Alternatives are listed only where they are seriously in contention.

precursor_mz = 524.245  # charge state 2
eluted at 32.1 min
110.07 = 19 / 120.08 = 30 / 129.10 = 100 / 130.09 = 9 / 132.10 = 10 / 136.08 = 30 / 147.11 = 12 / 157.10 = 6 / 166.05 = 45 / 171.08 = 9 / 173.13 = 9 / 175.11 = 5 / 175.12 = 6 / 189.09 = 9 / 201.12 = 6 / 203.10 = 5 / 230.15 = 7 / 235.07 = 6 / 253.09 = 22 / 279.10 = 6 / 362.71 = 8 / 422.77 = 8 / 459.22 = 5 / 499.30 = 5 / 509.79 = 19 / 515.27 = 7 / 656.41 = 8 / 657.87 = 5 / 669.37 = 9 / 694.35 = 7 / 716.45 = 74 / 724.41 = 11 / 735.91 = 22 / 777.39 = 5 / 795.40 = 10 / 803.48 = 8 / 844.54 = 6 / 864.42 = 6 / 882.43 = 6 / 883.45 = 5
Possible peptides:
1. KPFSSFTSM(ox) [90%]
Modifications: oxidation on M9
Monoisotopic mass: 1046.4743 Da
Explained intensity: 25%
Cleavages seen: 3 of 8
Species: Homo sapiens
Fragment annotation:
110.07 = 19 [?] / 120.08 = 30 [Imm-F] / 129.10 = 100 [?] / 130.09 = 9 [?] / 132.10 = 10 [?] / 136.08 = 30 [?] / 147.11 = 12 [?] / 157.10 = 6 [?] / 166.05 = 45 [y1+] / 171.08 = 9 [?] / 173.13 = 9 [?] / 175.11 = 5 [?] / 175.12 = 6 [?] / 189.09 = 9 [y2-CH4SO+] / 201.12 = 6 [?] / 203.10 = 5 [?] / 230.15 = 7 [?] / 235.07 = 6 [y2-H2O+] / 253.09 = 22 [y2+] / 279.10 = 6 [?] / 362.71 = 8 [?] / 422.77 = 8 [?] / 459.22 = 5 [?] / 499.30 = 5 [?] / 509.79 = 19 [?] / 515.27 = 7 [?] / 656.41 = 8 [?] / 657.87 = 5 [?] / 669.37 = 9 [?] / 694.35 = 7 [b6+] / 716.45 = 74 [?] / 724.41 = 11 [?] / 735.91 = 22 [?] / 777.39 = 5 [b7-H2O+] / 795.40 = 10 [b7+] / 803.48 = 8 [?] / 844.54 = 6 [?] / 864.42 = 6 [b8-H2O+] / 882.43 = 6 [b8+] / 883.45 = 5 [?]

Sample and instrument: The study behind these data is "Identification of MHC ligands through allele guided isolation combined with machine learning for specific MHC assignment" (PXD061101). Sample origin: Homo sapiens. Sample conditions: strain: LP-1; material: cell line MHC class I immunopeptides; extract: 35% acetonitrile C18 elution. No protease was used to prepare these peptides. Fragmentation by HCD; spectra measured on Q Exactive.